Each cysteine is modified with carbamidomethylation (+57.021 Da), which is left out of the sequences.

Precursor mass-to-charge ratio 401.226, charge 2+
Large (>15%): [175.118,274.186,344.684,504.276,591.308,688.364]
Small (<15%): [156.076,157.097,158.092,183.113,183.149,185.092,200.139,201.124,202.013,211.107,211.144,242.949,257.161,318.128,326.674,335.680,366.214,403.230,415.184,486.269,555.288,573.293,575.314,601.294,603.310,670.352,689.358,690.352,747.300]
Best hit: LPSTEVR
Certainty: secure
Modifications: none | Formula: C34H60N10O12 | Calculated mass: 800.4392 Da | Intensity explained: 83% | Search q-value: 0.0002 | Measured neutral mass: 800.437 Da | Order taken from the database: none
Ions assigned:
y1: 175.118
y2: 274.186
y3: 403.230
y4: 504.276
y5: 591.308
y6: 688.364
y6^2: 344.684
b2: 211.144
y1-NH3: 158.092
y2-NH3: 257.161
y4-H2O: 486.269
y5-H2O: 573.293
y6-H2O: 670.352
y6-H2O^2: 335.680
a2: 183.149
int(PS-CO): 157.097
int(PS): 185.092
int(STE): 318.128
int(PSTE): 415.184

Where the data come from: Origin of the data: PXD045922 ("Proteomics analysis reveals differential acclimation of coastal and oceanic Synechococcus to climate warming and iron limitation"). Sample conditions: organism: Synechococcus sp; material: cells; medium: Aquil synthetic seawater. The proteins had been digested by trypsin. Acquired on Q Exactive.